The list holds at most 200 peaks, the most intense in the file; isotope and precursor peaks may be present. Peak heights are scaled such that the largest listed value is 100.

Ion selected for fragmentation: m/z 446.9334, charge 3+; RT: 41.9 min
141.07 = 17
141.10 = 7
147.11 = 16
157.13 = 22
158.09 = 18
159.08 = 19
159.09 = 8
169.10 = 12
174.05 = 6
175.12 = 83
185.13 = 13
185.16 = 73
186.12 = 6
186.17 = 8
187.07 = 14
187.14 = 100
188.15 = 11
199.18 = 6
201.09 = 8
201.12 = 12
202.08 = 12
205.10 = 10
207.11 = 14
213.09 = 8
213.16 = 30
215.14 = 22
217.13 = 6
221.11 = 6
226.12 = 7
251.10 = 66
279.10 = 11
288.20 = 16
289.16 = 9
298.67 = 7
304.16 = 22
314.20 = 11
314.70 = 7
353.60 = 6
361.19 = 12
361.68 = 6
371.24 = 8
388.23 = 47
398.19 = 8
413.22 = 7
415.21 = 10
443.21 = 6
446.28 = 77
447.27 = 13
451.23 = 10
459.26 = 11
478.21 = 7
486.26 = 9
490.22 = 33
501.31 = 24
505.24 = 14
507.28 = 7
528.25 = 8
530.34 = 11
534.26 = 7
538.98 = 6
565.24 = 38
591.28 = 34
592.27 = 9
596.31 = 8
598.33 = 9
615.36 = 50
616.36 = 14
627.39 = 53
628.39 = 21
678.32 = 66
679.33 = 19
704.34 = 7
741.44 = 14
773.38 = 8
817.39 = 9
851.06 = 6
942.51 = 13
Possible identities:
  LVLASNNPGK(cam)LR (confidence 75%)
  anything else (confidence 25%)
Precursor neutral mass: 1337.778 Da
Peaks accounted for:
158.09 → y1-NH3
175.12 → y1
185.16 → a2
186.17 → a2 iso1
213.16 → b2
288.20 → y2
314.20 → y5^2+
314.70 → y5^2+ iso1
507.28 → y9^2+
530.34 → y4
627.39 → y5
741.44 → y6
942.51 → y8

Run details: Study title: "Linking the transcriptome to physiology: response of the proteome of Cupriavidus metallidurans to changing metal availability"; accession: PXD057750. The material is from Cupriavidus metallidurans CH34. Sample details: medium: Tris-buffered mineral salt medium with sodium gluconate. Enzymatic digestion was performed using trypsin. The instrument was Orbitrap Exploris 480, and the fragmentation method was HCD.